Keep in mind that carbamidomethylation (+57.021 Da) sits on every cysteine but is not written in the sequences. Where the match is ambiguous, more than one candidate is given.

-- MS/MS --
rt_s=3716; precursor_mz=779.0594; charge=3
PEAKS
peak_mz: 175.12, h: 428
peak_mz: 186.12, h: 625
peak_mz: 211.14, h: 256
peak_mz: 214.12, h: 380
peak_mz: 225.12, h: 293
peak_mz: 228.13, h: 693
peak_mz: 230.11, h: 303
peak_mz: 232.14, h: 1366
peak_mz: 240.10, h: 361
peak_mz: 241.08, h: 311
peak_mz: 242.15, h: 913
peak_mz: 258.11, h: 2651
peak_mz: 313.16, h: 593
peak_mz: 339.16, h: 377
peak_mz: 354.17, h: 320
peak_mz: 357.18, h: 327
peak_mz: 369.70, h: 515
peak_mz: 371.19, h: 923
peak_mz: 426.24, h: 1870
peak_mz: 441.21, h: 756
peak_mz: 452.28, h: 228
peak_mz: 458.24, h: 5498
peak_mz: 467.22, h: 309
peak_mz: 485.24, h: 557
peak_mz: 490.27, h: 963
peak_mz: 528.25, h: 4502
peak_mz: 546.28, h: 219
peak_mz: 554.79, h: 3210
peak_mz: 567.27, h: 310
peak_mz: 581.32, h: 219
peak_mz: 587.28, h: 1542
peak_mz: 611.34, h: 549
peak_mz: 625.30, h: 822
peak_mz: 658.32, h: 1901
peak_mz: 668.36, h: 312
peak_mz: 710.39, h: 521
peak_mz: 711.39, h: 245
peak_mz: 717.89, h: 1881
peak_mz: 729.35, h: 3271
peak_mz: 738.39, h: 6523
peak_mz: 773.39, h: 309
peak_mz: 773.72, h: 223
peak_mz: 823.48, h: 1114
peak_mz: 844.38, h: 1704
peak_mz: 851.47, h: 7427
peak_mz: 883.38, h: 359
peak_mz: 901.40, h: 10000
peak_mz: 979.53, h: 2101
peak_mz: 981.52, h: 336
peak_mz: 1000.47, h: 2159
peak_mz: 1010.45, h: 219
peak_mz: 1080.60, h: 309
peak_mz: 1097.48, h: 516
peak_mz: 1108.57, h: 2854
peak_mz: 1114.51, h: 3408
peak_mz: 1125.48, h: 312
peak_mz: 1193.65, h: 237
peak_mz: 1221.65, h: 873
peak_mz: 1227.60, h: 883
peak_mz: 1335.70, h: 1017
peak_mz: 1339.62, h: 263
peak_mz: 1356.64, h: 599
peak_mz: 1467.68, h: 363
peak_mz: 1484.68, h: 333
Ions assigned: 901.40 -> y9 | 851.47 -> b8 | 738.39 -> b7 | 458.24 -> y4 | 528.25 -> b5 | 1114.51 -> y11 | 729.35 -> y7 | 554.79 -> b10^2 | 1108.57 -> b10 | 258.11 -> int. QE | 1000.47 -> y10 | 979.53 -> b9 | 658.32 -> y6 | 717.89 -> b13^2 | 426.24 -> b8^2 | 844.38 -> y8 | 587.28 -> y5 | 232.14 -> y2 | 823.48 -> a8 | 1335.70 -> b12 | 490.27 -> b9^2 | 371.19 -> int. IQE | 242.15 -> int. IQ | 1227.60 -> y12 | 1221.65 -> b11 | 625.30 -> b6 | 441.21 -> y4-NH3 | 228.13 -> int. LN | 186.12 -> int. NV-CO | 1356.64 -> y13 | 313.16 -> b6^2 | 485.24 -> int. QELN | 611.34 -> b11^2 | 710.39 -> a7 | 1097.48 -> y11-NH3 | 369.70 -> b7^2 | 175.12 -> y1 | 214.12 -> int. NV | 339.16 -> int. ELN-H2O | 1467.68 -> y14-NH3 | 240.10 -> int. QE-H2O | 357.18 -> int. ELN | 230.11 -> int. QE-CO | 1339.62 -> y13-NH3 | 211.14 -> int. PL | 452.28 -> int. PLIQ | 546.28 -> b10-NH3^2
Best hit: RANADPLIQELNVGDAAEPEGR (0.99)
Chemical formula: C97H159N31O36 | Monoisotopic mass: 2334.1564 Da | Backbone bonds with an ion: 16 of 21 | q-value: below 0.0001 | Neutral mass: 2334.156 Da

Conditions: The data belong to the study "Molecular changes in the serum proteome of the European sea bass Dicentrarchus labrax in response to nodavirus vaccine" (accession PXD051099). Source species: Dicentrarchus labrax. Sample details: material: blood serum. Proteolytic enzyme: trypsin. Tandem mass spectra were obtained on Orbitrap Exploris 480.